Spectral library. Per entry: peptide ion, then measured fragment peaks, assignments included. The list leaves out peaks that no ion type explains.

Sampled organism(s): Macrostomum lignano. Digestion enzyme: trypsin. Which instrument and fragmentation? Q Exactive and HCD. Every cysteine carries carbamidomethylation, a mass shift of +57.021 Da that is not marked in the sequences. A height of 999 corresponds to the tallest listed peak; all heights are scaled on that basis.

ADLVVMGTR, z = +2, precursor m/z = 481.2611
104.053 78 imm(M)
158.092 62 y1-NH3
159.077 104 a2
175.119 311 y1
185.165 208 int LV-CO
187.072 220 b2
201.123 143 int DL-CO
203.121 119 int VM-CO
213.160 91 int LV
229.119 30 int DL
231.116 34 int VM
272.161 109 a3
300.156 383 b3
316.161 120 y3-NH3
333.189 196 y3
371.229 72 a4
399.224 33 b4
447.203 81 y4-NH3
464.229 400 y4
563.298 999 y5
611.327 69 b6-H2O
662.366 376 y6
775.448 87 y7
Assignment confidence: 99%